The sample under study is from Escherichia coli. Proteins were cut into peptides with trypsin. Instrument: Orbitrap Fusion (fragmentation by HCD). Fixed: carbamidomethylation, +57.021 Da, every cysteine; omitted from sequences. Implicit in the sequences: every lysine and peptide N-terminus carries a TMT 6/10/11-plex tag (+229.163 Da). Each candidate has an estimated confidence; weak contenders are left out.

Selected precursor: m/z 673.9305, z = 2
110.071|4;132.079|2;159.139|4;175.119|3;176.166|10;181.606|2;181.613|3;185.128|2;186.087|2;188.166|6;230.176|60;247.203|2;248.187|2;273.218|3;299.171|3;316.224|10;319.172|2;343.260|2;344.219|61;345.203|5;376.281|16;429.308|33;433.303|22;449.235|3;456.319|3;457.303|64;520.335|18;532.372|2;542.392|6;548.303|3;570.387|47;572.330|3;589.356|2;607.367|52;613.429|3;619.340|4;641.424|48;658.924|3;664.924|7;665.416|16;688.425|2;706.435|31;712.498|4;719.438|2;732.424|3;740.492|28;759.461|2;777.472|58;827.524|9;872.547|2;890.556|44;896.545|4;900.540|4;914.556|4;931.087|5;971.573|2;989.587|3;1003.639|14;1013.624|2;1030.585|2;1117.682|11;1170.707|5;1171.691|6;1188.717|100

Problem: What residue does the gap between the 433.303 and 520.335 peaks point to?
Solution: Spacing 87.032 -> serine (S), residue mass 87.032.

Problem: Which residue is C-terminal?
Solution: Lysine (K)

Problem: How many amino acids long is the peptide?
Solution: It contains 9 residues.

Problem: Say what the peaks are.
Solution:
m/z 376.281: y1+
m/z 433.303: y2+
m/z 520.335: y3+
m/z 607.367: y4+
m/z 706.435: y5+
m/z 777.472: y6+
m/z 890.556: y7+
m/z 1003.639: y8+
m/z 344.219: b1+
m/z 457.303: b2+
m/z 570.387: b3+
m/z 641.424: b4+
m/z 740.492: b5+
m/z 827.524: b6+
m/z 914.556: b7+
m/z 971.573: b8+
m/z 589.356: y4-H2O+
m/z 688.425: y5-H2O+
m/z 345.203: y5-NH3++
m/z 759.461: y6-H2O+
m/z 872.547: y7-H2O+
m/z 896.545: b7-H2O+
m/z 316.224: a1+
m/z 429.308: a2+
m/z 542.392: a3+
m/z 613.429: a4+
m/z 712.498: a5+
m/z 664.924: p-H2O++
m/z 665.416: p-NH3++
m/z 185.128: internal-IA

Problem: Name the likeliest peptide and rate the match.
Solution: NIIAVSSGK
Reliability: very high

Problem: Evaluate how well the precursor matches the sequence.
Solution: The calculated m/z equals 673.9240; accordingly, the error equals +9.6 ppm.

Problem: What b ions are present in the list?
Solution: b1, b2, b3, b4, b5, b6, b7 and b8.

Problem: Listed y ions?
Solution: y1, y2, y3, y4, y5, y6, y7 and y8.

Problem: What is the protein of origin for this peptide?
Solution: Iron-sulfur cluster carrier protein (mrp, P0AF08), residues 108 to 116.